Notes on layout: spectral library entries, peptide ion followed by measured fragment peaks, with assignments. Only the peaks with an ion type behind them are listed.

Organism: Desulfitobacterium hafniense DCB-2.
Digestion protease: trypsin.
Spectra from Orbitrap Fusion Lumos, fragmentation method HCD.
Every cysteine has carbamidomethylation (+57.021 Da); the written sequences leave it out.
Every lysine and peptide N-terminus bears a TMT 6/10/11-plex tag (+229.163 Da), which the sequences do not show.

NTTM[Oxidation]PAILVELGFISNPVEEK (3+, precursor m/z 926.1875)
- 120.08; 123 imm. F
- 169.10; 153 int(PA)
- 185.17; 164 int(LV-28)
- 197.13; 80 int(PV)
- 201.12; 81 int(IS)
- 213.16; 147 int(LV)
- 230.17; 415 whole tag
- 282.18; 96 int(PAI)
- 326.17; 79 int(PVE)
- 342.21; 104 int(LVE)
- 376.28; 259 y1
- 505.32; 229 y2
- 546.31; 144 b3
- 629.35; 120 b4-64
- 634.37; 400 y3
- 693.35; 999 b4
- 733.44; 80 y4
- 797.44; 156 b6-64
- 830.49; 716 y5
- 861.44; 626 b6
- 910.53; 176 b7-64
- 944.53; 276 y6
- 974.52; 632 b7
- 1023.61; 84 b8-64
- 1031.56; 457 y7
- 1087.61; 348 b8
- 1144.65; 114 y8
- 1186.68; 115 b9
- 1348.74; 150 y10
Estimated probability: 99%

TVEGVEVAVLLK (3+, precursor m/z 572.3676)
- 102.06; 64 imm. E
- 143.12; 43 int(VA-28)
- 171.11; 34 int(VA)
- 185.17; 31 int(VL-28)
- 201.12; 21 int(VE-28)
- 213.16; 16 int(VL)
- 229.12; 20 int(VE)
- 230.17; 144 whole tag
- 331.22; 31 b1
- 376.28; 569 y1
- 430.29; 51 b2
- 489.36; 579 y2
- 559.33; 86 b3
- 602.45; 370 y3
- 616.36; 308 b4
- 687.43; 65 a5
- 697.41; 15 b5-18
- 701.52; 156 y4
- 715.42; 318 b5
- 772.55; 74 y5
- 816.47; 61 a6
- 844.47; 999 b6
- 915.54; 15 a7
- 943.54; 170 b7
- 1014.57; 253 b8
- 1113.64; 46 b9
Estimated probability: 99%

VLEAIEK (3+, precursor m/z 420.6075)
- 102.06; 70 imm. E
- 215.14; 18 int(LE-28)
- 230.17; 278 whole tag
- 243.14; 12 int(LE)
- 244.16; 40 y2-18^2
- 301.25; 148 a1
- 329.24; 355 b1
- 359.25; 11 y1-17
- 376.28; 442 y1
- 414.33; 38 a2
- 442.33; 359 b2
- 487.31; 155 y2-18
- 505.32; 740 y2
- 543.37; 167 a3
- 571.37; 999 b3
- 614.41; 100 a4
- 618.41; 63 y3
- 624.40; 21 b4-18
- 642.41; 425 b4
- 689.44; 17 y4
- 755.49; 14 b5
Estimated probability: 90%
Other contenders: VIEALEK (5%)

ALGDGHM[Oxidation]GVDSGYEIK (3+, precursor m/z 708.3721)
- 110.07; 794 imm. H
- 136.08; 97 imm. Y
- 167.09; 78 int(GH-28)
- 195.09; 50 int(GH)
- 205.07; 48 int(M[Oxidation]G)
- 230.17; 409 whole tag
- 273.21; 72 a1
- 301.21; 151 b1
- 376.28; 437 y1
- 386.30; 41 a2
- 390.72; 409 b6^2
- 414.30; 100 b2
- 464.24; 99 b7^2
- 471.32; 74 b3
- 489.36; 332 y2
- 492.75; 90 b8^2
- 586.34; 612 b4
- 600.40; 55 y3-18
- 618.41; 203 y3
- 643.37; 999 b5
- 752.43; 155 a6
- 780.43; 153 b6
- 781.47; 95 y4
- 838.49; 177 y5
- 925.53; 194 y6
- 1040.55; 181 y7
- 1196.64; 128 y9
- 1279.68; 39 y10-64
Estimated probability: 99%